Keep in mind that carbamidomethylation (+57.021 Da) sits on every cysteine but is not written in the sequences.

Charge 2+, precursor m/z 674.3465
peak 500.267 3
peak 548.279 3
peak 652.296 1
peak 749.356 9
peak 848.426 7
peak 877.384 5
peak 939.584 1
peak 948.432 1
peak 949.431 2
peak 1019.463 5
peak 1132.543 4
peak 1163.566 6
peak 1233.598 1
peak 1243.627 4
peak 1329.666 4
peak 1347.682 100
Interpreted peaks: 548.28 [y4]; 749.36 [y6]; 848.43 [y7]; 1163.57 [y9]; 500.27 [b4]; 1347.68 [p]
Top candidate: LADK(+72.02)VNSSWQK - low, 40%
Measured neutral mass: 1346.678 Da

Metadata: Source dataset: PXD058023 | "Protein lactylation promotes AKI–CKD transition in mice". The biological source of the sample is Mus musculus. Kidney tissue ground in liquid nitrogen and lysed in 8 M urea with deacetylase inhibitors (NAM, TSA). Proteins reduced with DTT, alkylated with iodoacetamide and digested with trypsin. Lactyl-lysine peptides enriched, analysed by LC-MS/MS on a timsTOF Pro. Sample details: material: kidney. The peptides come from proteins digested with trypsin. MS instrument: timsTOF Pro. These are deconvoluted peaks, so an ion of higher charge, the precursor included, can appear at its 1+ m/z.